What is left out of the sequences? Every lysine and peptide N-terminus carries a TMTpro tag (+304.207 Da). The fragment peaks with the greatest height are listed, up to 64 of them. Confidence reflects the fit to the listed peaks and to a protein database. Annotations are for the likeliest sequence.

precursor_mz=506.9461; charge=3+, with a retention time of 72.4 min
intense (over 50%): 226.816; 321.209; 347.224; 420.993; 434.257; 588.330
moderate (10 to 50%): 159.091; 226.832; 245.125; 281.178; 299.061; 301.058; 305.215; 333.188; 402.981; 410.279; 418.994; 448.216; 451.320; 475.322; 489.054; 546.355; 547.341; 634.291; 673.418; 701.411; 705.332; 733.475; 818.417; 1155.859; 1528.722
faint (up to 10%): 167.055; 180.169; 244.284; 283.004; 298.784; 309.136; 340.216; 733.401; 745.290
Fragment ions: b3 (588.330) | b1 (434.257) | b4 (701.411) | y5 (634.291) | y3 (333.188) | y6 (705.332) | y7 (818.417) | y4 (448.216) | a4 (673.418) | tag ion (305.215) | y2-NH3 (245.125) | immonium W (159.091) | y5-NH3++ (309.136)
Likeliest peptide: EPGILAWDASR (prob. 99%)
Modified residues: only the fixed ones | Formula: C62[13C]7H108N16[15N]2O20 | Calculated monoisotopic mass: 1517.8163 Da | Precursor error: +0.1 ppm | Matched intensity: 40% | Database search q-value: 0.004 | Protein match: DUF1266 domain-containing protein (Bd3309, Q6MI61) | Residues whose order the peaks leave open: P2-G3, A9-R11

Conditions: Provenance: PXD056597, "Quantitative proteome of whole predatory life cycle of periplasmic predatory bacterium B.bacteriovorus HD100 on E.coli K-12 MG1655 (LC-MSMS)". Sample organism: Bdellovibrio bacteriovorus HD100. Protein digestion was performed with trypsin. Spectra were acquired on Orbitrap Fusion Lumos.